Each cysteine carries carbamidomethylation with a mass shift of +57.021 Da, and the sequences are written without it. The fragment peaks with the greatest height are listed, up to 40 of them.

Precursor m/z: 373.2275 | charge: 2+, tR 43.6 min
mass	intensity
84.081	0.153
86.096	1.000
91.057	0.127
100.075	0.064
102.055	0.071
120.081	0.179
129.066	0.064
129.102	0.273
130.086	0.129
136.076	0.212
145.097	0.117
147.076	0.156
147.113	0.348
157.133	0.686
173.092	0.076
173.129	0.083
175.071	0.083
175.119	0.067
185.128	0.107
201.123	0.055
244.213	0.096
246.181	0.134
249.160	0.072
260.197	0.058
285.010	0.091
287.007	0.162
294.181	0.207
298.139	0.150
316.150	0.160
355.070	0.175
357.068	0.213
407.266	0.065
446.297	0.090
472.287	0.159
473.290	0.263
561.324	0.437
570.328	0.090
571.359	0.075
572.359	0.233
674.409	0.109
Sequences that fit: {"ALDSLVK": "99%"}
Calculated monoisotopic mass: 744.4382 Da
Precursor mass error: +3.1 ppm
Backbone bonds with an ion: 5 of 6
Neutral mass: 744.440 Da
Stretches of unproven order: S4-L5
Peak identities:
* 147.113 = y1
* 246.181 = y2
* 446.297 = y4
* 561.324 = y5
* 674.409 = y6
* 185.128 = b2
* 129.102 = y1-H2O
* 130.086 = y1-NH3
* 157.133 = a2
* 173.129 = SL-CO internal
* 201.123 = SL internal
* 298.139 = LDS-H2O internal
* 316.150 = LDS internal
* 84.081 = immonium K-NH3
* 86.096 = immonium L/I

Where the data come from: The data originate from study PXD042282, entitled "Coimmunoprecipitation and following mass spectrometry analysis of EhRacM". The biological source of the sample is Entamoeba histolytica HM-1:IMSS. Recorded for this sample: strain: HM-1:IMSS; material: trophozoites; genotype: HA-EhRacM overexpression; treatment: DSP crosslinking; medium: BIS medium; extract: anti-HA co-immunoprecipitation eluate. The proteins had been digested by trypsin. Mass spectrometer used: Orbitrap Fusion Lumos.